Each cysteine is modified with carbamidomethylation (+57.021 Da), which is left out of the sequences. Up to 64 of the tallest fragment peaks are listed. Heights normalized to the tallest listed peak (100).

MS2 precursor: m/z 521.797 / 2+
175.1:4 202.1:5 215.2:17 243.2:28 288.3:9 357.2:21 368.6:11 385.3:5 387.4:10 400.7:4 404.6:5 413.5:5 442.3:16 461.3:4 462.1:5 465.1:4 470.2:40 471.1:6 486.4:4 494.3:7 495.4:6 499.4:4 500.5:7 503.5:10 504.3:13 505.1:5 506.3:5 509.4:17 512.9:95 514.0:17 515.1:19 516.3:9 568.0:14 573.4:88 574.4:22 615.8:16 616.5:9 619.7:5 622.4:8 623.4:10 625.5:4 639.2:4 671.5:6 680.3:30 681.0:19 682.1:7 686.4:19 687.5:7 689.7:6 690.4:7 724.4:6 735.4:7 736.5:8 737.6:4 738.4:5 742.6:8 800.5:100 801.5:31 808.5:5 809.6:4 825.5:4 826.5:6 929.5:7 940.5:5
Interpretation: IENLGEVLR
How sure: 99%
Could also be: none close
Modifications: none; Monoisotopic mass: 1041.5819 Da; Matched intensity: 62%; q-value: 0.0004; Species: Magallana gigas; Order not fixed by the main ion series: none
Interpreted peaks:
y1: 175.1
a2: 215.2
b2: 243.2
y2: 288.3
b3: 357.2
y3: 387.4
y7^2+: 400.7
a4: 442.3
b4: 470.2
b4 iso1: 471.1
b5-H2O: 509.4
precursor-H2O^2+: 512.9
y4: 516.3
y5: 573.4
y5 iso1: 574.4
b6-NH3: 639.2
y6: 686.4
y6 iso1: 687.5
b7-NH3: 738.4
y7: 800.5
y7 iso1: 801.5
y8: 929.5

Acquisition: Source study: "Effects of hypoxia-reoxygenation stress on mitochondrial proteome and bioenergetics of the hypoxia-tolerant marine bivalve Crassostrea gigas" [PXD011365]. Source species: Magallana gigas. Sample details: material: gill mitochondria; extract: phosphoprotein-enriched mitochondrial proteins. The digest was prepared with trypsin. Fragment tolerance: 0.5 m/z.